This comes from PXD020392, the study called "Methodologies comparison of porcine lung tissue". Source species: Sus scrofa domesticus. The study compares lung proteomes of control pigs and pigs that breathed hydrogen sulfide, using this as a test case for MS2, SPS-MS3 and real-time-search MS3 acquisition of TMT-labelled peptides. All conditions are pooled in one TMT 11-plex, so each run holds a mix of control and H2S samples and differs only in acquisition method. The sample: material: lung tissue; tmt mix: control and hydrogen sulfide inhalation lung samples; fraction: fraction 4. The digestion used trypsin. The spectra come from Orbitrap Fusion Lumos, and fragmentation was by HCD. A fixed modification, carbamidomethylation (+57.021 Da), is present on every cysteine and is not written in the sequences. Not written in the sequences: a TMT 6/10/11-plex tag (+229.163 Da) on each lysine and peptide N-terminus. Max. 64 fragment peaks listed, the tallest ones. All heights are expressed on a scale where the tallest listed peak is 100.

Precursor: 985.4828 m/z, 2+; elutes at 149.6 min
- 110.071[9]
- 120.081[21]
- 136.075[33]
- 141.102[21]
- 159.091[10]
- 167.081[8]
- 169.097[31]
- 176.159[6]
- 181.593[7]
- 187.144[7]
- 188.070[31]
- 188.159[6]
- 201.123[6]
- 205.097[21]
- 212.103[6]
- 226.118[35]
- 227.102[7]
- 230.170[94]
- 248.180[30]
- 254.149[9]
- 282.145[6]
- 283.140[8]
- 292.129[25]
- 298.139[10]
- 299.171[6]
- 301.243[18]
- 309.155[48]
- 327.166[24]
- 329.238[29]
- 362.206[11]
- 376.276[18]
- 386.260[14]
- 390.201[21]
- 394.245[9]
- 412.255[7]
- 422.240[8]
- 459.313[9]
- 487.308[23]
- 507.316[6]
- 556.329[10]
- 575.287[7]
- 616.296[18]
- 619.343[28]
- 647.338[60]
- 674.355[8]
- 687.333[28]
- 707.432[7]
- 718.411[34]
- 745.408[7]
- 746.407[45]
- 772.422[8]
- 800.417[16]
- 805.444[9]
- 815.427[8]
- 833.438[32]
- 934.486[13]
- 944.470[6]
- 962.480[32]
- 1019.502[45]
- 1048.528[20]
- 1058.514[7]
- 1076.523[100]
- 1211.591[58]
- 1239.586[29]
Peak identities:
205.097  y1 +W
292.129  y2 +S
329.238  b1 +V
386.260  b2 +G
487.308  b3 +T
647.338  b4 +C
746.407  b5 +V
833.438  b6 +S
962.480  b7 +E
1019.502  b8 +G
1076.523  b9 +G
1239.586  b10 +Y
815.427  b6-H2O
944.470  b7-H2O
1058.514  b9-H2O
301.243  a1
459.313  a3
619.343  a4
718.411  a5
805.444  a6
934.486  a7
1048.528  a9
1211.591  a10
141.102  int(PA-CO)
169.097  int(PA)
201.123  int(LS)
226.118  int(PAG)
327.166  int(PAGT)
136.075  imm Y
159.091  imm W
230.170  cleaved tag
Match: VGTCVSEGGYPAGTLSW (0.99)
Molecular formula: C84[13C]4H133N20[15N]O28S; Monoisotopic mass: 1968.9454 Da; Explained intensity: 69%; Bonds covered: 12 of 16; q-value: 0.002; Neutral mass: 1968.951 Da; Residues the ladder does not order: P11-L15